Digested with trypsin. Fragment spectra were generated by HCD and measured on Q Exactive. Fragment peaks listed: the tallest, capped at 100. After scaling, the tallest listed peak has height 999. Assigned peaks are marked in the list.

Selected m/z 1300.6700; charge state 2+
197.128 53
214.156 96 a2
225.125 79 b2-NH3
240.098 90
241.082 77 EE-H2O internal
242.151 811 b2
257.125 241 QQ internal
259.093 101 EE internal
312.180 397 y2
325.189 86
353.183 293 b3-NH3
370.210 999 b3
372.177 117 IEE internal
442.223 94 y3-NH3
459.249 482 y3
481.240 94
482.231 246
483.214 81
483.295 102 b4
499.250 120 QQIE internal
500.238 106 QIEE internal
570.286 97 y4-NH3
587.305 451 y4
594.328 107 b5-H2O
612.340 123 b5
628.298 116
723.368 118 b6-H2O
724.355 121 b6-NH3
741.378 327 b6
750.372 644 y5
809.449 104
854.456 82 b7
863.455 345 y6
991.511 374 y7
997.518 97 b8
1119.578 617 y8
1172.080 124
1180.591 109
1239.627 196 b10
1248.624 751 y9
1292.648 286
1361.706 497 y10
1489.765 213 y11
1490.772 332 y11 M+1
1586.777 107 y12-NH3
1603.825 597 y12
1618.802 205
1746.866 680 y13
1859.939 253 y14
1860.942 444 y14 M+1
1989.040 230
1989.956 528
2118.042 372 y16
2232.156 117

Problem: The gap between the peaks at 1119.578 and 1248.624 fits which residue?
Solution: The interval measures 129.046 and matches glutamate (E), residue mass 129.043.

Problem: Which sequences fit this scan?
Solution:
1. IQQIEELE(me)NQLEQQLYQFHR (probable)

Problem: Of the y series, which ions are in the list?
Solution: y2, y3, y4, y5, y6, y7, y8, y9, y10, y11, y12, y13, y14 and y16.

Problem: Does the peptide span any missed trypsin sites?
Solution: No missed sites.

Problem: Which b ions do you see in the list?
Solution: b2, b3, b4, b5, b6, b7, b8 and b10.